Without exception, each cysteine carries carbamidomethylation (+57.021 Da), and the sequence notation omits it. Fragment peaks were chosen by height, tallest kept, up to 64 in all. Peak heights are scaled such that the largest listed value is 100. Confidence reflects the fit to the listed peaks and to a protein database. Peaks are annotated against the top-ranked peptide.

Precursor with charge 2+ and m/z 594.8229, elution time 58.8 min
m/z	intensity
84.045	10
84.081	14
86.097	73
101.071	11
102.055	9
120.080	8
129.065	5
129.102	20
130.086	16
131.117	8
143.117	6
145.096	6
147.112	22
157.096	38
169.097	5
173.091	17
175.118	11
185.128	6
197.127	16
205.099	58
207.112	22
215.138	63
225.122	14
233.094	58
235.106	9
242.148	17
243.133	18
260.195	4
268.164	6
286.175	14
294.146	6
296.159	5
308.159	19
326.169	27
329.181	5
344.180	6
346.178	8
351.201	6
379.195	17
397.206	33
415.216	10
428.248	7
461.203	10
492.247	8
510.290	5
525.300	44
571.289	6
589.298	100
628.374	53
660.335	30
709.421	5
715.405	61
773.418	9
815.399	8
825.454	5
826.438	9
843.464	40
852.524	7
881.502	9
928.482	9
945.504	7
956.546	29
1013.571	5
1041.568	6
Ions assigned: y(1) +R at 175.118 | y(6) at 628.374 | y(7) +S at 715.405 | y(8) +Q at 843.464 | y(9) +L at 956.546 | b(2) +TM at 233.094 | b(3) +L at 346.178 | y(8)-H2O at 825.454 | y(8)-NH3 at 826.438 | a(2) at 205.099 | internal SVV-H2O at 268.164 | internal SVV at 286.175 | internal LQS at 329.181 | Imm-Q-NH3 at 84.045 | Imm-L/I at 86.097 | Imm-Q at 101.071
Peptide call: TMLQSPASVVR - probable, 95%
Share of listed intensity explained: 38%; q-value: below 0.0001; Protein match: Desmoplakin (DSP, A0A671Y523); Residues whose order the peaks leave open: T1-M2, P6-V10
Looks chimeric with: EITALAPPTM(ox)K/2 at m/z 594.32, with y(1) at 147.112 | b(2) at 243.133 | y(2) at 294.146 | b(3) at 344.180 | b(4) at 415.216 | y(4) at 492.247 | y(5) at 589.298 | y(6) at 660.335 | y(7) at 773.418 | y(9) at 945.504

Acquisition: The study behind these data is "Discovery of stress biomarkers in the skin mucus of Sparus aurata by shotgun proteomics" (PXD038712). Organism: Sparus aurata. Conditions of this sample: material: skin mucus; treatment: hypoxia. For digestion, trypsin was used. The instrument was Q Exactive.